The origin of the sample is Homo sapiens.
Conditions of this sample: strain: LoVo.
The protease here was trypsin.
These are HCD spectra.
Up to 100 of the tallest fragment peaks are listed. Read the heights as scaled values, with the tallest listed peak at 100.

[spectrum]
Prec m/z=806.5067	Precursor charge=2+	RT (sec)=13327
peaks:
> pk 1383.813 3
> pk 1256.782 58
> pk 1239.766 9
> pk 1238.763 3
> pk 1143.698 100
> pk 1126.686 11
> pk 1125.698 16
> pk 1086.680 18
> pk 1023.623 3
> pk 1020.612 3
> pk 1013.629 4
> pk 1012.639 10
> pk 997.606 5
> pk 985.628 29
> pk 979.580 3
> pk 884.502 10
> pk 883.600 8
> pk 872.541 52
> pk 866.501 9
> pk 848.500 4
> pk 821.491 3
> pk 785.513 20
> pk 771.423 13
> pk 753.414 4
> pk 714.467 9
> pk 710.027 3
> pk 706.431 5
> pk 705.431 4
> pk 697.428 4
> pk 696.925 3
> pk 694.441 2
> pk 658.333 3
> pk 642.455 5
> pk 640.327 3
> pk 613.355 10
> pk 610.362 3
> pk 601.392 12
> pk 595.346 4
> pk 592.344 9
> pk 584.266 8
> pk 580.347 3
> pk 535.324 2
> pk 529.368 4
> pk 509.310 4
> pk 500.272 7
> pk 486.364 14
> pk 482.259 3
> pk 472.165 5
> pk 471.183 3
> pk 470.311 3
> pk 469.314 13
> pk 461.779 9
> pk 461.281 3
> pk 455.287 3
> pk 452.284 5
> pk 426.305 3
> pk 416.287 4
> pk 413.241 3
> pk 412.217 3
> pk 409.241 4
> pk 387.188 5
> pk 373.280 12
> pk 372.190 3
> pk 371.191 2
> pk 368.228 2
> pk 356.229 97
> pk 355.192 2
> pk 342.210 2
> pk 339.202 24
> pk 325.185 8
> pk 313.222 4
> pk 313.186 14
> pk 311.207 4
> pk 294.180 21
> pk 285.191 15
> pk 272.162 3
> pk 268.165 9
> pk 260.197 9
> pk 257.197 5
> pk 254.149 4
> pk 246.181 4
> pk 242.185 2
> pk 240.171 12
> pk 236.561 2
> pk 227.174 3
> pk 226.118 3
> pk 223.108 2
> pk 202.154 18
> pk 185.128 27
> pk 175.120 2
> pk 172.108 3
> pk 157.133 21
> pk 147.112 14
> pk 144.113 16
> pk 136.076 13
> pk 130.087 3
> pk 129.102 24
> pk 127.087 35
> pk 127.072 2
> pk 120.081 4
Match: [+43.0058]-ALKLGTLSALDILIK
Probability: 0.65
Other possibilities: ALK[+43.0058]LGTLSALDILIK, 0.35
The peaks do not settle the modification site.
Source protein: Cullin-associated NEDD8-dissociated protein 1 (CAND1, Q86VP6)
Location: 665-679
Protein's organism: Homo sapiens
Ion assignments under the best match: 129.102 (y1-18), 130.087 (y1-17), 147.112 (y1), 157.133 (int(AL-28)), 185.128 (int(AL)), 227.174 (int(IL)), 242.185 (y2-18), 254.149 (int(LGT-18)), 260.197 (y2), 272.162 (int(LGT)), 339.202 (b3-17), 356.229 (b3), 373.280 (y3), 387.188 (int(SALD)), 413.241 (int(ALDI)), 452.284 (b4-17), 455.287 (int(LDIL)), 469.314 (b4), 486.364 (y4), 509.310 (b5-17), 535.324 (y10-17^2+), 601.392 (y5), 785.513 (y7), 872.541 (y8), 985.628 (y9), 1086.680 (y10), 1143.698 (y11), 1238.763 (y12-18), 1239.766 (y12-17), 1256.782 (y12)